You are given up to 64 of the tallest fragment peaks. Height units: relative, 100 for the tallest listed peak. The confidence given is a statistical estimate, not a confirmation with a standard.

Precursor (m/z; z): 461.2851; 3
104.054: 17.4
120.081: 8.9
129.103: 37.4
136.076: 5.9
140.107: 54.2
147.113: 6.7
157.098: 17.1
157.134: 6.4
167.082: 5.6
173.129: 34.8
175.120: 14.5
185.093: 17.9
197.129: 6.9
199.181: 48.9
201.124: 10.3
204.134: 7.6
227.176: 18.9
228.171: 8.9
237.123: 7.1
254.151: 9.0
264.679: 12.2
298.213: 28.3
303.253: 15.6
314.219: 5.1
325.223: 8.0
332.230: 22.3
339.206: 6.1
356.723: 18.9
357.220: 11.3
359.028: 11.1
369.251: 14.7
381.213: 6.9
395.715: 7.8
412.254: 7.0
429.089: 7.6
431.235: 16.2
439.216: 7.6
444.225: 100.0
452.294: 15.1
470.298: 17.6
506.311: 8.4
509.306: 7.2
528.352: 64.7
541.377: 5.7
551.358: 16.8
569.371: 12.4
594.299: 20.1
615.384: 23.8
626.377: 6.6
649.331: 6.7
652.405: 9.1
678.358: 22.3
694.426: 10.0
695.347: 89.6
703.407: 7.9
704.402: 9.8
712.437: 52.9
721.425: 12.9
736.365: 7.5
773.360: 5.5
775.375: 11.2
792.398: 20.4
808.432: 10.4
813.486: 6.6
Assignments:
147.113	y1+ +K
204.134	y2+ +G
332.230	y3+ +K
528.352	y5+ +PV
264.679	y5++
615.384	y6+ +S
712.437	y7+ +P
356.723	y7++
813.486	y8+ +T
298.213	b2+ +LK[Propionyl]
369.251	b3+ +A
470.298	b4+ +T
569.371	b5+ +V
129.103	y1-H2O+
314.219	y3-H2O+
694.426	y7-H2O+
551.358	b5-H2O+
652.405	b6-H2O+
325.223	internal-PVK
381.213	internal-PSPV
412.254	internal-SPVK
509.306	internal-PSPVK
Peptide call: LK[Propionyl]ATVTPSPVKGK (confidence 0.70)

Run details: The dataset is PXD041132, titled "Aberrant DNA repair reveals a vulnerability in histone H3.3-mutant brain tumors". The sample was prepared from Homo sapiens. Experimental condition: strain: U2OS; material: cells (histone gel bands from total extract). Proteins were subjected to digestion with trypsin. The instrument in this experiment was Q Exactive HF; ions were fragmented by HCD.